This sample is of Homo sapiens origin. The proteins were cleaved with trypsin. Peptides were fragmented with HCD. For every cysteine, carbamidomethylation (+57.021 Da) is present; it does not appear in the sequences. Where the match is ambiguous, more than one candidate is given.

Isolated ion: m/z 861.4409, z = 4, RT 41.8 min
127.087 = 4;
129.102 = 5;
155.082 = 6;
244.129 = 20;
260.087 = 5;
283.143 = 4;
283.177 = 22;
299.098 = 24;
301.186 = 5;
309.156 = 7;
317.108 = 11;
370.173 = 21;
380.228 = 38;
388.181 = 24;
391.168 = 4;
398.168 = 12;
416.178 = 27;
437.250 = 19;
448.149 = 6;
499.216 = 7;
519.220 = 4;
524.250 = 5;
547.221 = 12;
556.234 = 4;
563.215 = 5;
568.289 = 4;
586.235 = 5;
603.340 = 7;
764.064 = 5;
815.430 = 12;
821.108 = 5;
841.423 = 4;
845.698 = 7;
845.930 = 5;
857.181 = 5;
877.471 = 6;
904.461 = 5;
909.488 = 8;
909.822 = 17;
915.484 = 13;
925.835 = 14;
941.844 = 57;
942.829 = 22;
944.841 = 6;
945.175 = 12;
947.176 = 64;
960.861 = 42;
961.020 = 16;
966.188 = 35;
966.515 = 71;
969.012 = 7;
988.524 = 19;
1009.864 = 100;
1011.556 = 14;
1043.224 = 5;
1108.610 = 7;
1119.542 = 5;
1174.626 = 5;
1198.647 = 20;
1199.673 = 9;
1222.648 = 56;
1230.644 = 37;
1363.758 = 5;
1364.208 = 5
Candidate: GDSGVM(+15.99)GPPGKPGPSGQPGRPGPPGPPPAGQLIMGPK (probable, 90%)
Error: +1.7 ppm
Bonds covered: 13 of 36
Species: Homo sapiens
Labelled peaks:
- internal-GP-CO, 127.09
- y1-H2O, 129.10
- internal-GP, 155.08
- internal-SGV, 244.13
- b3, 260.09
- y3-H2O, 283.18
- b4-H2O, 299.10
- y3, 301.19
- internal-GPPG, 309.16
- b4, 317.11
- internal-PSGQ, 370.17
- internal-PPGK, 380.23
- a5, 388.18
- b5-H2O, 398.17
- b5, 416.18
- internal-PGKPG, 437.25
- b6-CH4SO, 499.22
- b7-CH4SO, 556.23
- b6, 563.22
- y12++, 603.34
- y24+++, 764.06
- y26+++, 815.43
- precursor-NH3++++, 857.18
- y29+++, 909.49
- y29+++ M+1, 909.82
- y30+++, 941.84
- y31+++, 960.86
- y20++, 961.02
- y32+++, 1009.86
- y10, 1011.56
- y11, 1108.61
- b25++, 1119.54
- y26++, 1222.65
- y29++, 1363.76